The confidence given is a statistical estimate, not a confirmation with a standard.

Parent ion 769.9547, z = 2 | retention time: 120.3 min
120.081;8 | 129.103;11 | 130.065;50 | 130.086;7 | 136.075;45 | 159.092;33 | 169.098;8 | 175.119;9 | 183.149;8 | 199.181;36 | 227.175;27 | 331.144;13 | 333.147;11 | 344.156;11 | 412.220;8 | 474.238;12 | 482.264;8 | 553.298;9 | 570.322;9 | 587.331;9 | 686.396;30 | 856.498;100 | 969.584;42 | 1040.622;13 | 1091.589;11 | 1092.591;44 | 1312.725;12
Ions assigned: {"175.119": "y1", "474.238": "y6", "587.331": "y7", "686.396": "y8", "856.498": "y10", "969.584": "y11", "1040.622": "y12", "1312.725": "y15", "227.175": "b2", "570.322": "b6", "482.264": "b5-NH3", "553.298": "b6-NH3", "199.181": "a2", "344.156": "int(TGNA)"}
Best match: ILTGNAIGLVLGGGGAR
Certainty: 0.99
Other contenders: none found
Mods: none
Calculated mass: 1537.8940 Da
Share of listed intensity explained: 56%
Cleavages seen: 8 of 16
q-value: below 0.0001
From protein: Patatin-like phospholipase domain-containing protein ZK370.4 (ZK370.4, Q02331)
Protein positions: 934-950
Precursor neutral mass: 1537.895 Da
Residues whose order the peaks leave open: T3-N5, G8-L9, G12-A16

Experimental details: The sample analysed here came from Caenorhabditis elegans. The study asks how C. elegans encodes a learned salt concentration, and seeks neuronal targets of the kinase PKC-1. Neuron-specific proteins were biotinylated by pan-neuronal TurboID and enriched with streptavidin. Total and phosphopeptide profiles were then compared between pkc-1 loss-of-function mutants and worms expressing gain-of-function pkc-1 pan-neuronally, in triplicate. Sample details: material: whole animals, neuronal proteins labelled by TurboID; genotype: pan-neuronal pkc-1(A160E) gain of function; pan-neuronal TurboID; time: young adult; extract: streptavidin-enriched proteins, total peptides. Proteolysis was carried out with trypsin. The instrument in this experiment was Q Exactive HF; ions were fragmented by HCD.